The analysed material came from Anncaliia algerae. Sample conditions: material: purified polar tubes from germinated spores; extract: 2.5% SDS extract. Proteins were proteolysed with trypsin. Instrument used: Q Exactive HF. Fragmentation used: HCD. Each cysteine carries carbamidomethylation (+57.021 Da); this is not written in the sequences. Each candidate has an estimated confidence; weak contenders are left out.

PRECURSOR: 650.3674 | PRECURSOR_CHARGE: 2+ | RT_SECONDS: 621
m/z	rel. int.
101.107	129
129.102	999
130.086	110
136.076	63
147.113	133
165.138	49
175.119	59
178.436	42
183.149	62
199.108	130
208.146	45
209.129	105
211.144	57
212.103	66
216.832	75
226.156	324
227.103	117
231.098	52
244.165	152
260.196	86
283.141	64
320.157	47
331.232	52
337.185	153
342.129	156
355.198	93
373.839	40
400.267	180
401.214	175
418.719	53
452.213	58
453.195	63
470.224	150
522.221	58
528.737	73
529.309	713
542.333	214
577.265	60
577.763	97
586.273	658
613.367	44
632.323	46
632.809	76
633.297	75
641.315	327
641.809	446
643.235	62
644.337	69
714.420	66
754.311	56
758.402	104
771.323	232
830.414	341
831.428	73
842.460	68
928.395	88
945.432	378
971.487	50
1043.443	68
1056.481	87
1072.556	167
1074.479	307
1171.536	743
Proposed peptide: KVTEQTAPNALK
Reliability: 0.90
Monoisotopic mass: 1298.7194 Da | Explained intensity: 22% | Cleavages seen: 8 of 11 | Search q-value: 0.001 | Organism: Anncaliia algerae | Neutral mass: 1298.720 Da
Interpreted peaks: 101.107 = a1 | 129.102 = y1-H2O | 130.086 = y1-NH3 | 147.113 = y1 | 211.144 = b2-NH3 | 260.196 = y2 | 331.232 = y3 | 542.333 = y5 | 613.367 = y6 | 714.420 = y7 | 758.402 = b7 | 842.460 = y8 | 1072.556 = y10